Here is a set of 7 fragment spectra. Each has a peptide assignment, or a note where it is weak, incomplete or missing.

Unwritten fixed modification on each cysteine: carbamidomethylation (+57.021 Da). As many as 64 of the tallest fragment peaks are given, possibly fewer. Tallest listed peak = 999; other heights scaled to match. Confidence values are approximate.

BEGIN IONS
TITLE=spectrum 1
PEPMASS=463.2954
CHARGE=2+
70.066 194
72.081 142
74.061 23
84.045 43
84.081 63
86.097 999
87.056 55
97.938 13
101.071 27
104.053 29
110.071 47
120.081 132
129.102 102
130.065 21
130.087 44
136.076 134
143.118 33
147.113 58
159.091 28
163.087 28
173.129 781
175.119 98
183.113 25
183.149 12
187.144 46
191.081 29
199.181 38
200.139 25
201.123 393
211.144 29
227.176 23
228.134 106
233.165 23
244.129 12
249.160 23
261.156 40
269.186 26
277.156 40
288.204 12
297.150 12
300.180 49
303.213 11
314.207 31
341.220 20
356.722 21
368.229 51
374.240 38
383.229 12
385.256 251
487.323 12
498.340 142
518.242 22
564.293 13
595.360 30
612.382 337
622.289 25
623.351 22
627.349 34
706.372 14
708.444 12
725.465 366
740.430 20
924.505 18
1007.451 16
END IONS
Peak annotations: immonium P 70.066, immonium L/I 86.097, immonium N 87.056, a2 173.129, y1 175.119, b2-H2O 183.113, internal LP-CO 183.149, internal LL-CO 199.181, internal LN-CO 200.139, b2 201.123, internal LP 211.144, internal LL 227.176, internal LN 228.134, y2 288.204, b3 314.207, internal LLN 341.220, y3-NH3 368.229, y3 385.256, y4 498.340, y5-NH3 595.360, y5 612.382, y6-NH3 708.444, y6 725.465
Match: SLLNLPLR - 99%
Matched intensity: 72% | Bonds covered: 6 of 7

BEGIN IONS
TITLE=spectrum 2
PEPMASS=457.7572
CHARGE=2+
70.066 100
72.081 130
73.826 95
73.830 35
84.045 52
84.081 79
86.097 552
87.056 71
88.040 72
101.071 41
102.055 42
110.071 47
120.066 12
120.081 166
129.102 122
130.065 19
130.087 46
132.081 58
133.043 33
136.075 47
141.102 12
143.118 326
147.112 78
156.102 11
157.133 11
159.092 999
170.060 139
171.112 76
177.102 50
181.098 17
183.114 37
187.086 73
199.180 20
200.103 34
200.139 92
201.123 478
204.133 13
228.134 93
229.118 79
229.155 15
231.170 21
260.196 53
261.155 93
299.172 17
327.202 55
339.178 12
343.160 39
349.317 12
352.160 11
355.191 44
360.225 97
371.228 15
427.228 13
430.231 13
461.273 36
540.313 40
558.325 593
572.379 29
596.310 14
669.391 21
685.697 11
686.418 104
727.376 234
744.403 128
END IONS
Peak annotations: immonium P 70.066, immonium V 72.081, immonium K-NH3 84.081, immonium L/I 86.097, y1-H2O 129.102, y1-NH3 130.087, a2 143.118, y1 147.112, immonium W 159.092, b2 171.112, internal TV-H2O 183.114, internal TV 201.123, y2 204.133, y3 261.155, b3-H2O 339.178, y4 360.225, y5 461.273, y6-H2O 540.313, y6 558.325, y7-NH3 727.376, y7 744.403
Match: GLWPTVGGK - 99%
Matched intensity: 69% | Bonds covered: 7 of 8

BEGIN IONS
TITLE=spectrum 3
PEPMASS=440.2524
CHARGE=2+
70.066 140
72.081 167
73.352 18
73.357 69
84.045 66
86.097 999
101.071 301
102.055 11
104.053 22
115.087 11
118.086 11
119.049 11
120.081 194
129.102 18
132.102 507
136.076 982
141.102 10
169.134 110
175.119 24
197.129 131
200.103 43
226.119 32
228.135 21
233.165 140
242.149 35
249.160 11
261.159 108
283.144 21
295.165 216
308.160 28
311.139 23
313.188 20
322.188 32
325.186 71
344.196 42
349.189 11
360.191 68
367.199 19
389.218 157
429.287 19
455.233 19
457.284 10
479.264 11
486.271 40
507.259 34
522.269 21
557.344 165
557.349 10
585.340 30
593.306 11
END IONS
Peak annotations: immonium P 70.066, immonium V 72.081, immonium Q-NH3 84.045, immonium L/I 86.097, immonium Q 101.071, immonium F 120.081, y1 132.102, immonium Y 136.076, internal PV-CO 169.134, internal PV 197.129, internal QP 226.119, a2 233.165, internal LQ 242.149, b2 261.159, y2 295.165, internal QPV 325.186, internal PVY 360.191, b3 389.218, b4 486.271, a5 557.344, b5 585.340
Match: FLQPVYL - 90%
Matched intensity: 88% | Bonds covered: 5 of 6 | From protein: ZU5 domain-containing protein (NEMVEDRAFT_v1g92223, A7RSW5) | Protein's organism: Nematostella vectensis

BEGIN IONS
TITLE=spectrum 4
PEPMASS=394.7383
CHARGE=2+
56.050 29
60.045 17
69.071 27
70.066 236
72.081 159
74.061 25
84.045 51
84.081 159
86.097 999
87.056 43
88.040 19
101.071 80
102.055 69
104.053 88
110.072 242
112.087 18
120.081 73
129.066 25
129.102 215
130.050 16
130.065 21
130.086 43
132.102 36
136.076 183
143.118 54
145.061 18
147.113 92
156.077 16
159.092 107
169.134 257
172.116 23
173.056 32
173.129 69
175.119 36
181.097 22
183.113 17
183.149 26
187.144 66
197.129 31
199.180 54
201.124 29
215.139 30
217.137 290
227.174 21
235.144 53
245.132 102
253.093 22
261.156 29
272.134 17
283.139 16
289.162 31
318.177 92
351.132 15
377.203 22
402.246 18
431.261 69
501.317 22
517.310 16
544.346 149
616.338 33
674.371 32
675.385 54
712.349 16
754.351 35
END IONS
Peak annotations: immonium K-NH3 84.081, immonium L/I 86.097, immonium N 87.056, immonium M 104.053, y1-H2O 129.102, y1-NH3 130.086, y1 147.113, internal LI-CO 199.180, a2 217.137, internal LI 227.174, b2 245.132, y2 261.156, y3 318.177, y4 431.261, y5 544.346, y6 675.385
Match: IMLIGNK - 99%
Matched intensity: 50% | Bonds covered: 6 of 6 | From protein: Ras-related protein Rab-2 (NEMVEDRAFT_v1g189983, A7SHU3) | Protein's organism: Nematostella vectensis

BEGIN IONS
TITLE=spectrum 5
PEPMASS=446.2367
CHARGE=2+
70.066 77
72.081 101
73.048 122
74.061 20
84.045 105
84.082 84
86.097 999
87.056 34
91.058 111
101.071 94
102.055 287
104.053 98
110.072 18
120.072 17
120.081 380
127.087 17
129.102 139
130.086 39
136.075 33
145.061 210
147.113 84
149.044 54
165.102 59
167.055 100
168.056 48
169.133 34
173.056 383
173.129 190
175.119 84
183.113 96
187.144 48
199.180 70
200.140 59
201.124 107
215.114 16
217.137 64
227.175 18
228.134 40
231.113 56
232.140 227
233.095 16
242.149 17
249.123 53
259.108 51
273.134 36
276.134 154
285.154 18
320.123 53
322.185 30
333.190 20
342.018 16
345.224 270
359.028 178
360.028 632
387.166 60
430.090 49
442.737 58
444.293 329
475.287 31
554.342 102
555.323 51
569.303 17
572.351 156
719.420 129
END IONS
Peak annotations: immonium V 72.081, immonium E-H2O 84.045, immonium L/I 86.097, immonium Q 101.071, immonium E 102.055, immonium F 120.081, a1 145.061, b1 173.056, y1 175.119, internal QV-CO 200.140, y2-NH3 215.114, internal QV 228.134, y2 232.140, internal FQ 276.134, b2 320.123, y3 345.224, y4 444.293, y5-NH3 555.323, y5 572.351, y6 719.420
Match: (carb)-EFQVIGR - 90%
Matched intensity: 56% | Bonds covered: 6 of 6 | From protein: 60S ribosomal protein L18a (NEMVEDRAFT_v1g163400, A7RW50) | Protein's organism: Nematostella vectensis

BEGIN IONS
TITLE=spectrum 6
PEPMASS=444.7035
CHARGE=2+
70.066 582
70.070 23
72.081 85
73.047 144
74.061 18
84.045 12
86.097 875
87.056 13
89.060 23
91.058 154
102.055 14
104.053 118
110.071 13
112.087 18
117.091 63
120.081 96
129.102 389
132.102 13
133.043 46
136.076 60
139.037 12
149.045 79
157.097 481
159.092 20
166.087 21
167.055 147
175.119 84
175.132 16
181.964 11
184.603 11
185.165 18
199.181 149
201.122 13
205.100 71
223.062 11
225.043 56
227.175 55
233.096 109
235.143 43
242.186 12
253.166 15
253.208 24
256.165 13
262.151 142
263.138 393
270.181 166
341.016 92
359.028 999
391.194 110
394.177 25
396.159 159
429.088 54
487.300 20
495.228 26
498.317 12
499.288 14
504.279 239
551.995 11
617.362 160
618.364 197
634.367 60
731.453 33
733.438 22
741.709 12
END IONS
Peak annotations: immonium P 70.066, immonium V 72.081, a1 74.061, immonium M 104.053, immonium F 120.081, immonium Y 136.076, y1 166.087, a2 205.100, b2 233.096, y2 263.138, y3 394.177, b3 396.159, b4 495.228
Match: TMYVMPF - 40%

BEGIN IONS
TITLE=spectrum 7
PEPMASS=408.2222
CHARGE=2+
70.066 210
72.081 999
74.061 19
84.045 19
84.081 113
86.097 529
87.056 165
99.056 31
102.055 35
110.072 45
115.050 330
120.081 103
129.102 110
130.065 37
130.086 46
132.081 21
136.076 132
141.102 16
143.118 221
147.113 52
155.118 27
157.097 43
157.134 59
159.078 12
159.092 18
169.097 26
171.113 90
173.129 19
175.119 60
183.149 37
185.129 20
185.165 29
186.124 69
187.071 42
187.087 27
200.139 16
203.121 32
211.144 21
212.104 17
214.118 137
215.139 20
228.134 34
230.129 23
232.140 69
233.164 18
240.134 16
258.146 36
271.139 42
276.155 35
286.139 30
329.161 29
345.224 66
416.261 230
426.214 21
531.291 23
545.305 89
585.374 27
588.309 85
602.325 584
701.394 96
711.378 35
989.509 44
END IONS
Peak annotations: immonium V 72.081, immonium E-H2O 84.045, immonium L/I 86.097, a1 87.056, immonium E 102.055, internal VG-CO 129.102, internal GL-CO 143.118, internal VG 157.097, internal LA-CO 157.134, internal GE-CO 159.078, internal GL 171.113, y1 175.119, internal LA 185.129, a2 186.124, internal GE 187.071, b2 214.118, b3 271.139, internal VGE 286.139, y4 416.261, y5 545.305, y6 602.325, y7 701.394
Match: NVGEGLAR - 98%
Matched intensity: 65% | Bonds covered: 5 of 7

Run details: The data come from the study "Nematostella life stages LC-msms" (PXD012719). Sample source (organism): Nematostella vectensis. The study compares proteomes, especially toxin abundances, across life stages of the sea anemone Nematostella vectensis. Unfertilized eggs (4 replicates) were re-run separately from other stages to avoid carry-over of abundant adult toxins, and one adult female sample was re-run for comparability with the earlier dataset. The protease used was trypsin. These spectra were measured on Q Exactive. Multiply charged fragments may be listed at their singly charged m/z, since the data were charge-deconvoluted.